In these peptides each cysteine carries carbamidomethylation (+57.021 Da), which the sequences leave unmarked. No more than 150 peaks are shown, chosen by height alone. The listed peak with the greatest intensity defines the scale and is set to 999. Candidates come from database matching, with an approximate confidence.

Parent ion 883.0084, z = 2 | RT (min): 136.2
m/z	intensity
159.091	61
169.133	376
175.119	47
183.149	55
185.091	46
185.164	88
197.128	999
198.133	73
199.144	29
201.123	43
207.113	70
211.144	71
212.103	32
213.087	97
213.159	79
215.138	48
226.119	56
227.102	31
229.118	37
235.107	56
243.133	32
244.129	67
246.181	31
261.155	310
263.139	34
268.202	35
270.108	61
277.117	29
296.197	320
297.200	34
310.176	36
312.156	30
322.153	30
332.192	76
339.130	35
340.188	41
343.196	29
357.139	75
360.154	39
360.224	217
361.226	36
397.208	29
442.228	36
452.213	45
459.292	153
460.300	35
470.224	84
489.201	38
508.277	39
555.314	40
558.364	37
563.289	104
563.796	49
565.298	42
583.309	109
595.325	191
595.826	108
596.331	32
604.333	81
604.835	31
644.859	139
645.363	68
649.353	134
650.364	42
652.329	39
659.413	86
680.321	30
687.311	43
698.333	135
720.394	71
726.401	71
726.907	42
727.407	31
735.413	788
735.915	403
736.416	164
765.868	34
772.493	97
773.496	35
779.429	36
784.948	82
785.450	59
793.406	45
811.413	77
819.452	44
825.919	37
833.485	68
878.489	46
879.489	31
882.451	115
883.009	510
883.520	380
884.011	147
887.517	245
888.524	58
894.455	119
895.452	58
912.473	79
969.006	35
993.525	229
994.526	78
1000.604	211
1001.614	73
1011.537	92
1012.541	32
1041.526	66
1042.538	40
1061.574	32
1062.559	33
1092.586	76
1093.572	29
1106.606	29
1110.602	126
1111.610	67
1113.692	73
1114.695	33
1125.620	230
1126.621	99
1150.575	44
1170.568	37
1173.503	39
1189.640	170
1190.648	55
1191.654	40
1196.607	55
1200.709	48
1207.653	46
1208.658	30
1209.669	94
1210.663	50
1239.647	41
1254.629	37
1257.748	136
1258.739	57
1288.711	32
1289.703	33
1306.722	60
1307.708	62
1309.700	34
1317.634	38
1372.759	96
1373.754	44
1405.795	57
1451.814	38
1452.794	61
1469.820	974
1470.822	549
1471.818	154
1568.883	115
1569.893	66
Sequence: VPVPDGSLIDLTVVVNK (prob. 0.99)
Mods: none
Elemental formula: C80H137N19O25
Mass error: -0.6 ppm
Explained intensity: 65%
Cleavages seen: 14 of 16
Residues the ladder does not order: V1-P2, N16-K17
Peaks accounted for:
169.133 a2
185.091 int(PD-CO)
197.128 b2
198.133 b2 M+1
199.144 int(VV)
201.123 int(SL)
213.087 int(PD)
215.138 int(LT)
229.118 int(ID)
244.129 y2-NH3
261.155 y2
268.202 a3
270.108 int(PDG)
296.197 b3
297.200 b3 M+1
312.156 int(VPD)
343.196 y3-NH3
357.139 int(PDGS)
360.224 y3
361.226 y3 M+1
459.292 y4
460.300 y4 M+1
470.224 int(PDGSL)
508.277 b5
558.364 y5
565.298 b6
583.309 int(PDGSLI)
652.329 b7
659.413 y6
726.401 y14-H2O++
726.907 y14-H2O++ M+1
727.407 y14-H2O++ M+2
735.413 y14++
735.915 y14++ M+1
736.416 y14++ M+2
772.493 y7
773.496 y7 M+1
784.948 y15++
785.450 y15++ M+1
878.489 b9
879.489 b9 M+1
883.009 precursor++
887.517 y8
888.524 y8 M+1
993.525 b10
994.526 b10 M+1
1000.604 y9
1001.614 y9 M+1
1106.606 b11
1113.692 y10
1114.695 y10 M+1
1189.640 b12-H2O
1190.648 b12-H2O M+1
1191.654 b12-H2O M+2
1200.709 y11
1207.653 b12
1208.658 b12 M+1
1257.748 y12
1288.711 b13-H2O
1306.722 b13
1372.759 y13
1373.754 y13 M+1
1405.795 b14
1451.814 y14-H2O
1452.794 y14-NH3
1469.820 y14
1470.822 y14 M+1
1471.818 y14 M+2
1568.883 y15
1569.893 y15 M+1
Looks chimeric with: AYPDFEFTFEDGVVK, charge 2, m/z 882.41; its peaks: b2 235.107, y2 246.181, y7 793.406, y8 894.455, y9 1041.526, y10 1170.568, y11 1317.634

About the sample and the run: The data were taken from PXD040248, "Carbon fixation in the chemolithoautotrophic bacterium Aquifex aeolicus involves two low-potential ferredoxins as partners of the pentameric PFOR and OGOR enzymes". The sample was sourced from Aquifex aeolicus. Recorded for this sample: strain: VF5; material: cells; medium: SME mineral medium with thiosulfate under H2/CO2; time: late exponential phase; extract: total protein extract (5% SDS), S-Trap digestion. The digestion used trypsin. Acquisition: HCD on Q Exactive.